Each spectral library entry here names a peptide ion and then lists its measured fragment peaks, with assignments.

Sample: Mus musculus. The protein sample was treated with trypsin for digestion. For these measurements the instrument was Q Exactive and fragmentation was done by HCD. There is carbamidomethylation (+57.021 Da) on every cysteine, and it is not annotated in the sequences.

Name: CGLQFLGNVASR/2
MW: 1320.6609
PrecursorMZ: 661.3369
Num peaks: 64
101.071 8 imm(Q)
120.081 31 imm(F)
127.050 12
129.102 24
130.065 6
130.086 4
133.043 14 a1
136.076 21
141.102 5
143.118 6 internal GL-CO
147.113 8
158.093 4 y1-NH3
159.091 4
169.097 5
171.113 7 internal GL
173.129 6
175.119 18 y1
185.128 6
190.064 11 a2
199.180 18
200.139 5
201.123 5
218.059 75 b2
227.175 22
233.166 10
242.150 13 internal LQ
244.165 10
248.139 4
262.151 10 y2
284.197 7
287.171 5
298.211 13
299.171 6 internal GLQ
303.147 20 a3
314.116 7
331.143 100 b3
333.188 15 y3
348.169 20
389.218 7 internal LQF
432.262 9
433.185 4
439.699 13
441.191 5 b4-H2O
442.176 7 b4-NH3
459.201 19 b4
487.263 6 y9-H2O^2
527.262 4
546.297 8 y5
561.249 6
589.242 6 b5-NH3
603.320 88 y6
606.271 7 b5
643.348 6
652.335 6 precursor-H2O^2
716.404 70 y7
863.472 92 y8
878.393 33
973.511 5 y9-H2O
974.505 15 y9-NH3
991.530 57 y9
1025.450 7
1096.498 15
1104.607 6 y10
1161.625 5 y11
P(correct): 99%

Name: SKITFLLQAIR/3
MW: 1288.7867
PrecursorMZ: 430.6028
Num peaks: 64
101.072 7 imm(Q)
111.117 6
115.076 4
120.081 30 imm(F)
123.081 10
129.102 15
131.118 5
137.096 4
149.045 5
157.133 8
158.093 8 y1-NH3
167.055 4
169.086 11
175.119 45 y1
199.181 4
208.953 74
210.950 37
216.135 12 b2
221.128 5 internal TF-CO
233.164 7 internal FL-CO
235.148 19
242.149 8 internal LQ
249.123 4 internal TF
261.160 4 internal FL
271.175 9 y2-NH3
272.034 4
274.188 4
288.203 13 y2
294.182 4
302.044 6
311.208 6 b3-H2O
313.187 6 internal LQA
318.922 7
320.919 16
329.218 9 b3
344.196 9 internal ITF-H2O
344.976 9
356.056 6
359.030 7
359.240 54 y3
360.029 23
361.026 16
362.208 11 internal ITF
377.158 4
442.301 5
469.289 12 y4-H2O
470.272 30 y4-NH3
475.290 4 internal ITFL
487.298 100 y4
500.285 4
518.298 8
520.321 5
542.297 4
549.340 4 b10-H2O^2
559.327 9 b5-H2O
565.342 4
577.334 30 b5
600.383 42 y5
631.378 6
662.424 5 a6
672.406 6 b6-H2O
690.418 25 b6
713.458 4
803.499 4 b7
P(correct): 99%